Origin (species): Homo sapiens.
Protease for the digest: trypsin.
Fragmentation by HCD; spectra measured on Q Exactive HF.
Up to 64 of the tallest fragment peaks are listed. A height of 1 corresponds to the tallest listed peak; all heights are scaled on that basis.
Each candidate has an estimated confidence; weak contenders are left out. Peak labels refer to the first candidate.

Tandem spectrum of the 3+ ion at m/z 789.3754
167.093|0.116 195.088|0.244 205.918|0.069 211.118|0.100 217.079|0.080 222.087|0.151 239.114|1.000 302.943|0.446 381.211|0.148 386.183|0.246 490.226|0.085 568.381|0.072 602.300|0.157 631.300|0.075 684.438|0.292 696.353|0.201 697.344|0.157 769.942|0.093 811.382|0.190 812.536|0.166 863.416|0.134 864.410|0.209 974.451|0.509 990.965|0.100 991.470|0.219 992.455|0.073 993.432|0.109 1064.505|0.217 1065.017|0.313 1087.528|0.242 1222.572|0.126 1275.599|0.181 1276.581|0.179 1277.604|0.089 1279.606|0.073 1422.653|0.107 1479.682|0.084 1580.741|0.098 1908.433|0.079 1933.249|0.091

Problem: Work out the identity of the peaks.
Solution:
| m/z | ion |
|---|---|
| 211.118 | a2 |
| 239.114 | b2 |
| 381.211 | y3 |
| 386.183 | b3 |
| 631.300 | b13-H2O++ |
| 696.353 | y6 |
| 811.382 | y7 |
| 974.451 | y8 |
| 990.965 | y19++ |
| 991.470 | y19++ M+1 |
| 1064.505 | y20++ |
| 1065.017 | y20++ M+1 |
| 1087.528 | y9 |
| 1275.599 | y11 |
| 1279.606 | b13 |
| 1422.653 | y12 |
| 1479.682 | y13 |
| 1580.741 | y14 |

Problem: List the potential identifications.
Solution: THFGGGKTTGFGMIYDSLDYAK
P(correct): 99%

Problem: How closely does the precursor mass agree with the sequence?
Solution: The error is -0.2 ppm relative to the theoretical m/z of 789.3756.

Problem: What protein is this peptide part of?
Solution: Small ribosomal subunit protein eS24 (RPS24, P62847), residues 62 to 83.